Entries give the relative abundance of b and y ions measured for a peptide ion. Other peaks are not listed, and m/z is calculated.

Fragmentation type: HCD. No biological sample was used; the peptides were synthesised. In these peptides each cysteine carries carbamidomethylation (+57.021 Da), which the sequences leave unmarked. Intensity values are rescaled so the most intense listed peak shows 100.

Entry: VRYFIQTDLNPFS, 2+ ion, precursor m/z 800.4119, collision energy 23
253.118/4% = y2,
256.177/3% = b2,
350.171/100% = y3,
464.214/13% = y4,
512.267/2% = b8 2+,
566.309/3% = b4,
568.809/3% = b9 2+,
577.298/1% = y5,
625.830/21% = b10 2+,
674.356/23% = b11 2+,
679.393/11% = b5,
692.325/2% = y6,
747.891/12% = b12 2+,
793.373/4% = y7,
807.451/10% = b6,
908.499/5% = b7,
921.431/4% = y8,
1023.526/9% = b8,
1034.515/1% = y9,
1136.610/17% = b9,
1250.653/90% = b10

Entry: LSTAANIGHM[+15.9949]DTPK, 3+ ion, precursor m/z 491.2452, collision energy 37
147.113/31% = y1,
201.123/40% = b2,
244.166/100% = y2,
345.213/38% = y3,
372.671/10% = y6 2+,
401.182/15% = y7 2+,
457.724/12% = y8 2+,
460.240/16% = y4,
514.745/13% = y9 2+,
550.264/16% = y10 2+,
558.288/3% = b6,
585.782/9% = y11 2+,
607.276/33% = y5,
636.306/4% = y12 2+,
663.311/2% = b13 2+,
679.822/2% = y13 2+,
744.334/21% = y6,
801.356/93% = y7,
914.440/24% = y8,
1028.483/18% = y9,
1099.520/11% = y10,
1170.557/3% = y11

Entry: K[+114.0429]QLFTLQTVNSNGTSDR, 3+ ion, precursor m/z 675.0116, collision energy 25
175.119/6% = y1,
290.146/1% = y2,
366.706/2% = b5 2+,
371.204/6% = b2,
377.178/5% = y3,
423.248/3% = b6 2+,
425.686/4% = y8 2+,
475.220/2% = y9 2+,
478.226/2% = y4,
484.288/9% = b3,
487.277/5% = b7 2+,
525.744/3% = y10 2+,
535.247/16% = y5,
537.801/14% = b8 2+,
589.773/4% = y11 2+,
631.356/10% = b4,
644.356/2% = b10 2+,
649.290/17% = y6,
687.872/4% = b11 2+,
732.404/23% = b5,
736.322/30% = y7,
845.488/28% = b6,
850.365/100% = y8,
949.433/20% = y9,
973.547/13% = b7,
1050.481/24% = y10,
1074.594/10% = b8,
1173.663/3% = b9,
1178.540/4% = y11

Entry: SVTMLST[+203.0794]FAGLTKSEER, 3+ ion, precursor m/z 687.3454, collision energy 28
175.119/20% = y1,
187.108/58% = b2,
288.155/68% = b3,
304.162/34% = y2,
419.196/42% = b4,
433.204/8% = y3,
520.236/37% = y4,
532.280/29% = b5,
569.299/17% = y10 2+,
648.331/8% = y5,
749.379/40% = y6,
821.420/6% = y13 2+,
862.463/15% = y7,
919.484/100% = y8,
990.521/90% = y9,
1137.590/55% = y10

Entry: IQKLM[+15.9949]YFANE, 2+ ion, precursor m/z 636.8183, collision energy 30
148.060/46% = y1,
242.150/87% = b2,
262.103/100% = y2,
333.140/25% = y3,
370.245/10% = b3,
470.752/11% = b7 2+,
480.209/14% = y4,
483.329/14% = b4,
506.270/9% = b8 2+,
630.364/28% = b5,
643.272/14% = y5,
793.428/28% = b6,
940.496/25% = b7,
1011.533/34% = b8,
1031.487/47% = y8,
1159.545/12% = y9

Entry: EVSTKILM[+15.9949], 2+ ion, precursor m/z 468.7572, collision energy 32
166.053/100% = y1,
229.118/12% = b2,
279.137/42% = y2,
311.186/2% = y5 2+,
354.702/3% = y6 2+,
386.234/2% = b7 2+,
392.221/11% = y3,
520.316/38% = y4,
545.293/2% = b5,
621.364/30% = y5,
658.377/3% = b6,
708.396/88% = y6,
807.464/4% = y7

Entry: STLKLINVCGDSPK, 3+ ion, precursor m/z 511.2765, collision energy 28
147.113/2% = y1,
189.087/20% = b2,
244.166/14% = y2,
331.198/14% = y3,
332.142/16% = y6 2+,
381.676/11% = y7 2+,
385.742/7% = b7 2+,
430.266/4% = b4,
435.276/4% = b8 2+,
438.698/2% = y8 2+,
446.225/4% = y4,
503.246/70% = y5,
543.350/14% = b5,
615.829/11% = y11 2+,
656.434/18% = b6,
663.277/100% = y6,
672.371/34% = y12 2+,
722.895/3% = y13 2+,
762.345/23% = y7,
770.477/42% = b7,
869.545/12% = b8,
876.388/8% = y8,
989.472/3% = y9,
1102.556/5% = y10

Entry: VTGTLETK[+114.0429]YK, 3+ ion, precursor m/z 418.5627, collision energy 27
147.113/17% = y1,
201.123/44% = b2,
258.145/2% = b3,
310.176/61% = y2,
359.193/19% = b4,
448.248/14% = y6 2+,
472.277/11% = b5,
498.772/12% = y7 2+,
527.282/8% = y8 2+,
552.314/44% = y3,
554.288/1% = b9 2+,
577.806/12% = y9 2+,
601.319/4% = b6,
653.362/100% = y4,
782.404/69% = y5,
895.488/29% = y6,
996.536/8% = y7,
1053.557/2% = y8